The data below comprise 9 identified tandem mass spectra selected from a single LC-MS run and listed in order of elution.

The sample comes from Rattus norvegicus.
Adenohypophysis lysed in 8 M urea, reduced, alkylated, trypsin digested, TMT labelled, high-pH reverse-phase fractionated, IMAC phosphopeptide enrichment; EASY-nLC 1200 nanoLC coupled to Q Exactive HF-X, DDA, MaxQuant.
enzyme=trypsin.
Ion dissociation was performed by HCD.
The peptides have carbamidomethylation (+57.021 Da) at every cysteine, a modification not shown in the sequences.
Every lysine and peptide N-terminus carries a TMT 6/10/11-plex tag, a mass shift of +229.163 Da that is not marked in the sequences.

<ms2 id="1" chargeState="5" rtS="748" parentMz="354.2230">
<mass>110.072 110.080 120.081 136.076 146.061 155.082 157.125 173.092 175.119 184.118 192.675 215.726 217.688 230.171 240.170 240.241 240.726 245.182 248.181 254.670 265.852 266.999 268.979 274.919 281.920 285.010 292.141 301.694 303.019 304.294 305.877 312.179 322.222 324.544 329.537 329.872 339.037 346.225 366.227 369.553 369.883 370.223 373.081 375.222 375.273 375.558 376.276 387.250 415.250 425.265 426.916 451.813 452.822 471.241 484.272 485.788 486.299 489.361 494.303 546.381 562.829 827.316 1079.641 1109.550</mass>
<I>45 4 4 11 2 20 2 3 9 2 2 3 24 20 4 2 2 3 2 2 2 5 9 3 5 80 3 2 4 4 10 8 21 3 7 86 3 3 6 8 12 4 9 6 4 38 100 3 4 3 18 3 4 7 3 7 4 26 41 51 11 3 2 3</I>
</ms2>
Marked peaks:
ion	m/z
y1 +K	376.276
y2 +I	489.361
y2 2+	245.182
y3 +G	546.381
y4 2+ +P	322.222
b4 2+	494.303
b4 3+	329.872
b5 2+ +H	562.829
b5 3+	375.558
b7 3+ +PG	426.916
b4-NH3 2+	485.788
internal-PG	155.082
internal-HPG	292.141
imm(H)	110.072
tag ion	230.171
Proposed peptide: RKEDHPGIK
Confidence in the match: 0.90
Modified residues: only the fixed ones
Formula: C70[13C]12H138N19[15N]3O20
Matched intensity: 61%
Source protein: Glutathione S-transferase omega-1 (Gsto1, Q9Z339)
Residues: 135-143
Organism: Rattus norvegicus
Observed mass: 1766.079 Da

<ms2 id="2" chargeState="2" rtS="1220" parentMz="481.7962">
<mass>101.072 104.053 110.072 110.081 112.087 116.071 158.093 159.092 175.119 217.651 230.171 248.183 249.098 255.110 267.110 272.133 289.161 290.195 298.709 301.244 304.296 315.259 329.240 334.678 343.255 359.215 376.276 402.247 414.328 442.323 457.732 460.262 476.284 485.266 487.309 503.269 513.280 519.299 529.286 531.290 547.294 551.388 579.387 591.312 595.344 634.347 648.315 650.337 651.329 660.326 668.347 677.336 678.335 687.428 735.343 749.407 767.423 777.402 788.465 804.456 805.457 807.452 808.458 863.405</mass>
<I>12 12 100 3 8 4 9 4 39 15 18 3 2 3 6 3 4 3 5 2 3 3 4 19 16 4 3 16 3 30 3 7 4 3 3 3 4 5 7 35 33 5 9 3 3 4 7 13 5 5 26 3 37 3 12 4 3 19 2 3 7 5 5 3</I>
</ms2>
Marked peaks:
ion	m/z
y1 +R	175.119
y4 +LST	476.284
b1 +V	329.240
b3 +TG	487.309
b5 +LS	687.428
y1-NH3	158.093
a1	301.244
imm(R-NH3)	112.087
tag ion	230.171
Proposed peptide: VTGLSTR
Confidence in the match: 0.90
Modified residues: only the fixed ones
Formula: C38[13C]4H76N11[15N]O13
Matched intensity: 14%
Source protein: Zinc fingers and homeoboxes protein 3 (Zhx3, Q80Z36)
Residues: 523-529
Organism: Rattus norvegicus
Observed mass: 961.578 Da
Probable second peptide in the scan: IVHQSTGWER (3+), giving b2 442.323, b3 579.387, y5 648.315, y6 735.343, y7 863.405

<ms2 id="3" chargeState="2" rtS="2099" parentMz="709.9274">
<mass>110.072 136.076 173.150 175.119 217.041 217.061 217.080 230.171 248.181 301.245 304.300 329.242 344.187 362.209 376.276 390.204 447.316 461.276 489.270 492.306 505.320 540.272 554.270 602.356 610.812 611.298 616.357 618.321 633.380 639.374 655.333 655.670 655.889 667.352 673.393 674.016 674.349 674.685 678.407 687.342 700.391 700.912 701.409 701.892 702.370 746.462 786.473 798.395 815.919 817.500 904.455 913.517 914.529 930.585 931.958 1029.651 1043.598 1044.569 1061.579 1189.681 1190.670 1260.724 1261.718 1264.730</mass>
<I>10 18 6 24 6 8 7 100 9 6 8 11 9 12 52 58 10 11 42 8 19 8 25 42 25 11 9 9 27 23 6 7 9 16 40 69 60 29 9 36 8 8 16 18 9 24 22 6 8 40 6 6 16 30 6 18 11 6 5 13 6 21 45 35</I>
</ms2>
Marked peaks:
ion	m/z
y1 +K	376.276
y2 +E	505.320
y3 +Q	633.380
y4 +L	746.462
y5 +A	817.500
y6 +I	930.585
y7 +V	1029.651
b1 +C	390.204
b2 +V	489.270
b3 +I	602.356
b4 +A	673.393
b5 +L	786.473
b6 +Q	914.529
y3-NH3	616.357
a1	362.209
a2	461.276
parent-NH3 2+	701.409
tag ion	230.171
Proposed peptide: CVIALQEK
Confidence in the match: 0.99
Modified residues: only the fixed ones
Formula: C57[13C]8H113N13[15N]2O17S
Matched intensity: 45%
Source protein: Catenin alpha-1 (Ctnna1, Q5U302)
Residues: 542-549
Organism: Rattus norvegicus
Observed mass: 1417.840 Da

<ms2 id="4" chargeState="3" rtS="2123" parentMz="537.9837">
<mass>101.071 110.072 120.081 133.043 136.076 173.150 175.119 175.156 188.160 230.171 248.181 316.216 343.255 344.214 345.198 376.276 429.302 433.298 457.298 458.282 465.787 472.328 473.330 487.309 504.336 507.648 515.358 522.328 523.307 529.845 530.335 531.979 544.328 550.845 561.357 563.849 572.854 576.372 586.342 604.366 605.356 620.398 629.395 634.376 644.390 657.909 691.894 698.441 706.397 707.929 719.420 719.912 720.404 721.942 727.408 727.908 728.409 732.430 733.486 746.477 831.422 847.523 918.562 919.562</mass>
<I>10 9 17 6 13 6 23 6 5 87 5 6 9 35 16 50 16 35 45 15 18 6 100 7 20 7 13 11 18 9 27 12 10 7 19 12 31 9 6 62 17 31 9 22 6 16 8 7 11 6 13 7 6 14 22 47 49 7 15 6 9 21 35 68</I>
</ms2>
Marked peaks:
ion	m/z
y1 +R	175.119
y8 2+	634.376
b1 +D	345.198
b2 +L	458.282
b3 +F	605.356
b4 +T	706.397
b8 2+	719.420
parent-H2O 3+	531.979
imm(F)	120.081
imm(C(cam))	133.043
tag ion	230.171
Proposed peptide: DLFTCTIKR
Confidence in the match: 0.90
Modified residues: only the fixed ones
Formula: C66[13C]8H124N16[15N]2O19S
Matched intensity: 19%
Source protein: Cullin-associated NEDD8-dissociated protein 1 (Cand1, P97536)
Residues: 567-575
Organism: Rattus norvegicus
Observed mass: 1610.929 Da

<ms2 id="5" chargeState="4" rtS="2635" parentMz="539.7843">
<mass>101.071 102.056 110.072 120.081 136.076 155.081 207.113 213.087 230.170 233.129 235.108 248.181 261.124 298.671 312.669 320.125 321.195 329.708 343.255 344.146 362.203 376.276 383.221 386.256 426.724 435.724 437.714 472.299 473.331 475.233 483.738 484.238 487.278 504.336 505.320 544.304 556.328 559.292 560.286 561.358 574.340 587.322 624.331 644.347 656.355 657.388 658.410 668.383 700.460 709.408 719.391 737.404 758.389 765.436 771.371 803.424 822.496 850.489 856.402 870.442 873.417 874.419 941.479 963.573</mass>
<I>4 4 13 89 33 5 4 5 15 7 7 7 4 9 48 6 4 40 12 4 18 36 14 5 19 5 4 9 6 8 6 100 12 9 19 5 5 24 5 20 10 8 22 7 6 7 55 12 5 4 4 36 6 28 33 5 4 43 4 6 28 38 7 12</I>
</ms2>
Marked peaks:
ion	m/z
y1 +K	376.276
y2 +E	505.320
y3 +Y	668.383
y4 +P	765.436
y4 2+	383.221
b3 +DVD	559.292
b5 +PD	771.371
b6 +V	870.442
b7 +A	941.479
imm(E)	102.056
imm(Y)	136.076
tag ion	230.170
Proposed peptide: DVDPDVAYSSIPYEK
Confidence in the match: 0.99
Modified residues: only the fixed ones
Formula: C92[13C]8H152N18[15N]2O32
Matched intensity: 22%
Source protein: Leukotriene A-4 hydrolase (Lta4h, P30349)
Residues: 372-386
Organism: Rattus norvegicus
Observed mass: 2155.108 Da

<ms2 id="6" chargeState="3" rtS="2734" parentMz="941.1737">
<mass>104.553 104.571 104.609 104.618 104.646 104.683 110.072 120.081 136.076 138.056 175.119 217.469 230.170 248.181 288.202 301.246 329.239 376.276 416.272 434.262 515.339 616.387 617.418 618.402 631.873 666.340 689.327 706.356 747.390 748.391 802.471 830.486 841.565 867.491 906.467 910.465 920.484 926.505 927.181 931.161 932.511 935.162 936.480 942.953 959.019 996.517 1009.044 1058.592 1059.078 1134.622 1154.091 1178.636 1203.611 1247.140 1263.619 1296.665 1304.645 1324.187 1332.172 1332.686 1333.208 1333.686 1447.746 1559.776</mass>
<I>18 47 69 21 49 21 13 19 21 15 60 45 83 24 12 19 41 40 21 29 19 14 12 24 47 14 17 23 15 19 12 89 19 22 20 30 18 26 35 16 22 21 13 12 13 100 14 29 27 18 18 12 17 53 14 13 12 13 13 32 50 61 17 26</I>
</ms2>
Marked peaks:
ion	m/z
y1 +R	175.119
y6	706.356
y8 +TV	906.467
y12	1304.645
y15 +PAS	1559.776
y18 2+ +YIR	996.517
y21 2+ +TVD	1154.091
y22 2+ +V	1203.611
y23 2+ +S	1247.140
b1 +V	329.239
b2 +S	416.272
b3 +V	515.339
b4 +T	616.387
b6 +VD	830.486
b9 2+ +YIR	631.873
b17 2+	1009.044
b18 2+ +V	1058.592
b23 2+	1324.187
y6-NH3	689.327
a1	301.246
parent-H2O 3+	935.162
imm(F)	120.081
imm(Y)	136.076
tag ion	230.170
Proposed peptide: VSVTVDYIRPASPATETVPAFSER
Confidence in the match: 0.90
Modified residues: only the fixed ones
Formula: C123[13C]4H202N31[15N]O40
Matched intensity: 45%
Source protein: Staphylococcal nuclease domain-containing protein 1 (Snd1, Q66X93)
Residues: 414-437
Organism: Rattus norvegicus
Observed mass: 2820.499 Da

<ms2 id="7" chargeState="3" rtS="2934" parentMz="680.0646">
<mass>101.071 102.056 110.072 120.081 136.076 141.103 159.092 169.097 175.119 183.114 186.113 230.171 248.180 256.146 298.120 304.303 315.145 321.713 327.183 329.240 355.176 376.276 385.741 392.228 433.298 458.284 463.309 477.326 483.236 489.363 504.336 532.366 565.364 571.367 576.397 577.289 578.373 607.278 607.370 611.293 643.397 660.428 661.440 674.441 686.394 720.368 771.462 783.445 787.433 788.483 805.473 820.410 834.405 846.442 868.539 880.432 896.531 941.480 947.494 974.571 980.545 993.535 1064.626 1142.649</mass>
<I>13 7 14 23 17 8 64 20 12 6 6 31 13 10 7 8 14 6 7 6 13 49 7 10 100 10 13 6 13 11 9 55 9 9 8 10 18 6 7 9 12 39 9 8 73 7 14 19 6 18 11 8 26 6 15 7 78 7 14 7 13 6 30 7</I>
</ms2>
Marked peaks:
ion	m/z
y1 +K	376.276
y2 +G	433.298
y3 +V	532.366
y4 +Q	660.428
y5 +Q	788.483
y6 +W	974.571
y8 +PA	1142.649
b1 +V	329.240
b2 +E	458.284
b3 +L	571.367
b4 +D	686.394
b5 +P	783.445
b6 +L	896.531
b8 +PA	1064.626
y4-NH3	643.397
y5-NH3	771.462
a6	868.539
internal-PA-CO	141.103
internal-PA	169.097
internal-WQ	315.145
internal-PAW	355.176
internal-PAWQ	483.236
internal-PAWQQ	611.293
imm(Q)	101.071
imm(E)	102.056
imm(W)	159.092
tag ion	230.171
Proposed peptide: VELDPLPAWQQVGK
Confidence in the match: 0.99
Modified residues: only the fixed ones
Formula: C89[13C]8H154N20[15N]2O25
Matched intensity: 66%
Source protein: Intercellular adhesion molecule 1 (Icam1, Q00238)
Residues: 116-129
Organism: Rattus norvegicus
Observed mass: 2037.172 Da

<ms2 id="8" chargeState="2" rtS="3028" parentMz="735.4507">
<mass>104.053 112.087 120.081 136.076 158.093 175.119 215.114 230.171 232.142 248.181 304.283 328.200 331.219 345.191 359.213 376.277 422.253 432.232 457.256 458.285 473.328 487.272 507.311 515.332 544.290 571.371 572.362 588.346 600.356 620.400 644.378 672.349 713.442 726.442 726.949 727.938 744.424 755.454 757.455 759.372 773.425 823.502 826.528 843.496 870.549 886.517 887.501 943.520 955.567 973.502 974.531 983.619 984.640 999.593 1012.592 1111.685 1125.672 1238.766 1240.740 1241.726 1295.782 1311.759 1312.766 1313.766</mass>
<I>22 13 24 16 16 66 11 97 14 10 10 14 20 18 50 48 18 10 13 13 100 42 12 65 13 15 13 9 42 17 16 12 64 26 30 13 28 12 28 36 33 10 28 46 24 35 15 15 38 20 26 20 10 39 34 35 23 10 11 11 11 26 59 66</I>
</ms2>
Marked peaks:
ion	m/z
y1 +R	175.119
y2 +G	232.142
y5 +GLL	515.332
y6 +E	644.378
y7 +L	757.455
y8 +I	870.549
y9 +L	983.619
y10 +Q	1111.685
b1 +E	359.213
b2 +Q	487.272
b3 +L	600.356
b4 +I	713.442
b5 +L	826.528
b6 +E	955.567
b7 +G	1012.592
b8 +L	1125.672
b9 +L	1238.766
b10 +G	1295.782
y1-NH3	158.093
y2-NH3	215.114
y3-NH3	328.200
a1	331.219
a3	572.362
parent-H2O 2+	726.442
parent-NH3 2+	726.949
imm(R-NH3)	112.087
tag ion	230.171
Proposed peptide: EQLILEGLLGR
Confidence in the match: 0.99
Modified residues: only the fixed ones
Formula: C63[13C]4H117N16[15N]O19
Matched intensity: 49%
Source protein: Protein deacetylase HDAC6 (Hdac6, A0A8I6GM68)
Residues: 116-126
Organism: Rattus norvegicus
Observed mass: 1468.887 Da

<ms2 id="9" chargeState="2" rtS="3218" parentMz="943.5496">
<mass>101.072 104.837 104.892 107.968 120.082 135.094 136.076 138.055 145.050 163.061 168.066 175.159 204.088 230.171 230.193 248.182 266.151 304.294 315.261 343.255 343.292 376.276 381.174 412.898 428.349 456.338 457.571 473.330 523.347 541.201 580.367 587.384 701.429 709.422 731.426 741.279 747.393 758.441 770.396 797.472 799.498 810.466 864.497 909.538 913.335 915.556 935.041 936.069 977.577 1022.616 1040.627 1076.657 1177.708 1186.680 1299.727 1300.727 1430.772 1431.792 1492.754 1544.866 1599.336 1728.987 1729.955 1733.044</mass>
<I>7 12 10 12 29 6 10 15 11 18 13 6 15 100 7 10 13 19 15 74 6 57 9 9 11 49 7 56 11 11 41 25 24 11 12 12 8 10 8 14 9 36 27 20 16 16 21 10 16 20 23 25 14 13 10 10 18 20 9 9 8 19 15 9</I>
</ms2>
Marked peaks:
ion	m/z
y1 +K	376.276
y2 +F	523.347
y3 +G	580.367
y4 +E	709.422
y5 +T	810.466
y6 +V	909.538
y7 +L	1022.616
y9 +NY	1299.727
y10 +M	1430.772
b1 +L	343.255
b2 +I	456.338
b3 +M	587.384
b4 +N	701.429
b5 +Y	864.497
b6 +L	977.577
b7 +V	1076.657
b8 +T	1177.708
a1	315.261
a2	428.349
parent-NH3 2+	935.041
imm(F)	120.082
imm(Y)	136.076
tag ion	230.171
y9 isotope	1300.727
Proposed peptide: LIMNYLVTEGFK
Confidence in the match: 0.99
Modified residues: only the fixed ones
Formula: C83[13C]8H146N16[15N]2O22S
Matched intensity: 57%
Observed mass: 1885.085 Da